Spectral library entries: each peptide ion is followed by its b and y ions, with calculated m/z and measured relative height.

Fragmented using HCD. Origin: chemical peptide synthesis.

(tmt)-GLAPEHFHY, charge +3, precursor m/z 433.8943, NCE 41
182.0812	6	y1
287.1917	68	b1
302.1373	2	y4++
319.1401	29	y2
400.2757	100	b2
415.1850	2	y6++
417.7372	3	b6++
466.2085	5	y3
471.3128	72	b3
568.3656	2	b4
603.2674	2	y4
697.4082	20	b5
834.4671	2	b6

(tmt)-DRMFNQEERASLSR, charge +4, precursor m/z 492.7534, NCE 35
175.1190	41	y1
251.1528	18	b2++
262.1510	14	y2
345.1971	50	b1
375.2350	14	y3
409.7276	100	y7++
447.2287	14	b5++
462.2671	27	y4
474.2489	23	y8++
479.2365	23	b9+++
511.2580	32	b6++
531.9262	14	b11+++
533.3042	32	y5
538.2782	14	y9++
541.9388	18	y13+++
569.6209	9	b12+++
575.7793	59	b7++
595.2996	27	y10++
598.6316	14	b13+++
640.3005	14	b8++
668.8339	14	y11++
734.3541	9	y12++

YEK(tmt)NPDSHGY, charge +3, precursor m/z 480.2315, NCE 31
182.0812	7	y1
239.1026	10	y2
293.1132	25	b2
325.6892	15	b3++
338.1403	64	y6++
376.1616	29	y3
382.7107	6	b4++
463.1936	29	y4
573.7907	38	y8++
578.2205	32	y5
629.3067	14	b9++
638.3120	20	y9++
650.3711	35	b3
675.2733	100	y6
764.4140	26	b4
789.3162	12	y7

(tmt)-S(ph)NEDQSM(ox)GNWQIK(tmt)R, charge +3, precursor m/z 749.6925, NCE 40
175.1190	100	y1
266.6920	5	y2++
387.2634	7	y4++
397.1686	19	b1
480.3030	14	y5++
511.2115	6	b2
532.3768	15	y2
537.3245	11	y6++
565.8352	34	y7++
640.2541	14	b3
645.4609	12	y3
746.8983	6	y10++
755.2810	27	b4
773.5195	8	y4
883.3396	6	b5
959.5988	7	y5
1130.6632	13	y7

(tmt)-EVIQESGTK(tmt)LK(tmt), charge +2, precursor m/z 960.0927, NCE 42
359.2128	100	b1
376.2757	39	y1
458.2812	72	b2
489.3598	14	y2
571.3653	32	b3
674.9136	6	y8++
699.4238	24	b4
772.4584	4	b10++
828.4664	13	b5
846.6177	7	y3
947.6653	6	y4
1004.6868	8	y5
1073.5676	5	b8
1091.7189	13	y6
1220.7615	7	y7
1348.8201	6	y8

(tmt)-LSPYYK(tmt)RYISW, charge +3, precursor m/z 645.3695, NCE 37
205.0972	19	y1
292.1292	24	y2
343.2543	35	b1
430.2863	52	b2
527.3391	3	b3
605.8654	27	b6++
683.9160	4	b7++
690.4024	27	b4
724.3777	4	y5
752.9111	41	y9++
765.4477	4	b8++
796.4271	100	y10++
853.4657	31	b5
865.5057	5	b10++
1081.6356	5	y6

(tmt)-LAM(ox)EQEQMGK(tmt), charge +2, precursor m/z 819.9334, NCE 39
343.2543	100	b1
376.2757	41	y1
414.2914	78	b2
433.2972	76	y2
561.3268	8	b3
564.3377	54	y3
690.3694	6	b4
692.3962	46	y4
821.4388	26	y5
947.4705	6	b6
949.4974	22	y6
1075.5292	7	b7
1078.5400	17	y7
1206.5696	3	b8

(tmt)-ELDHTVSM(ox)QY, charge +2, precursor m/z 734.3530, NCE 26
182.0812	1	y1
310.1397	30	y2
359.2128	5	b1
413.2188	26	b5++
457.1751	18	y3
462.7531	16	b6++
472.2969	5	b2
506.2691	33	b7++
544.2072	28	y4
579.7867	42	b8++
587.3238	30	b3
643.2756	8	y5
643.8160	95	b9++
724.3827	40	b4
744.3232	6	y6
825.4304	54	b5
881.3822	5	y7
924.4988	100	b6
1011.5308	29	b7
1109.4932	2	y9
1158.5663	17	b8

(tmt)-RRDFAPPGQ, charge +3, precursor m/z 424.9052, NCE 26
147.0764	15	y1
271.6898	2	b2++
301.1506	2	y3
329.2033	5	b3++
398.2034	7	y4
402.7375	4	b4++
438.2561	30	b5++
486.7825	20	b6++
535.3088	5	b7++
563.8196	100	b8++

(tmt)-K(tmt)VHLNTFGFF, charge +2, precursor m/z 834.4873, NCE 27
166.0863	4	y1
525.8448	31	b5++
576.3687	40	b6++
587.4281	9	b1
649.9029	41	b7++
678.4136	91	b8++
686.4965	7	b2
751.9478	100	b9++
823.5554	11	b3
936.6395	6	b4
982.4781	7	y8
1050.6824	3	b5
1081.5465	3	y9

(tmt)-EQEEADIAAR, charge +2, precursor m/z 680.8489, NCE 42
175.1190	64	y1
246.1561	7	y2
317.1932	10	y3
359.2128	27	b1
430.2773	98	y4
487.2714	21	b2
545.3042	5	y5
616.3140	32	b3
745.3566	35	b4
816.3937	12	b5
874.4265	7	y8
931.4206	100	b6
1002.4850	13	y9
1044.5046	9	b7
1115.5417	7	b8

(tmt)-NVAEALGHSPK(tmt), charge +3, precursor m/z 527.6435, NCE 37
237.1679	3	y2++
344.2131	6	b1
349.2133	7	y4++
376.2757	28	y1
377.7241	3	y5++
434.2661	1	y6++
443.2816	11	b2
469.7847	1	y7++
473.3285	100	y2
511.2850	11	b8++
514.3187	12	b3
554.8011	11	b9++
560.3605	43	y3
643.3613	37	b4
697.4194	4	y4
714.3984	46	b5
754.4409	7	y5
827.4824	19	b6
867.5250	2	y6
884.5039	45	b7